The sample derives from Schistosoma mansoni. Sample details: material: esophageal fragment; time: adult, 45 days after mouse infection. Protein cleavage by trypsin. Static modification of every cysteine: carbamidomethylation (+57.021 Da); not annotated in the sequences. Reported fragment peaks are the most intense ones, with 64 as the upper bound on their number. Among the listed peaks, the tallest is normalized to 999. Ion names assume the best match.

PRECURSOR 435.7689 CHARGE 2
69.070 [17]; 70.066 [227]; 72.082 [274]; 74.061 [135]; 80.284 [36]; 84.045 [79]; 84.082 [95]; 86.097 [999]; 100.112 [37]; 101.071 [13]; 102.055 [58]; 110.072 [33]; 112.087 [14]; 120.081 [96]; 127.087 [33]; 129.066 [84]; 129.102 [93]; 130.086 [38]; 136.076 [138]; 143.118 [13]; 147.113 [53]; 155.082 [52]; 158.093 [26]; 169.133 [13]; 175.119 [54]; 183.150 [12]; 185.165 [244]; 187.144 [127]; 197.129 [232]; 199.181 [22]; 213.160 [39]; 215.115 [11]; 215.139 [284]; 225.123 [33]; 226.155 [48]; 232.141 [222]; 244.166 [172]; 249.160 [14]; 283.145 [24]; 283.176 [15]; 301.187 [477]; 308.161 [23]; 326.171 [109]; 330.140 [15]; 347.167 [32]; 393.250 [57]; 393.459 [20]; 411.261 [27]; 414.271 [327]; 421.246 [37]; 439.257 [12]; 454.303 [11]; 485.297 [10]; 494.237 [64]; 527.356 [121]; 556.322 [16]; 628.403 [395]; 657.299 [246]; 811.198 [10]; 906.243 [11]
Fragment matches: imm(P) = 70.066 | imm(T) = 74.061 | imm(E-H2O) = 84.045 | imm(K-NH3) = 84.082 | imm(L/I) = 86.097 | a1 = 102.055 | GP-CO internal = 127.087 | y1-H2O = 129.102 | y1-NH3 = 130.086 | y1 = 147.113 | GP internal = 155.082 | a2 = 215.139 | b2-H2O = 225.123 | y2-H2O = 226.155 | y2 = 244.166 | y3-H2O = 283.176 | y3 = 301.187 | b3-H2O = 326.171 | y4 = 414.271 | b4-H2O = 439.257 | y5 = 527.356 | y6 = 628.403
Candidate: EITLIGPK (prob. 0.99)
Chemical formula: C40H71N9O12 | Calculated mass: 869.5222 Da | Precursor error: +1.2 ppm | Share of listed intensity explained: 62% | Bond coverage: 6 of 7 | Measured neutral mass: 869.523 Da | Order not fixed by the main ion series: E1-I2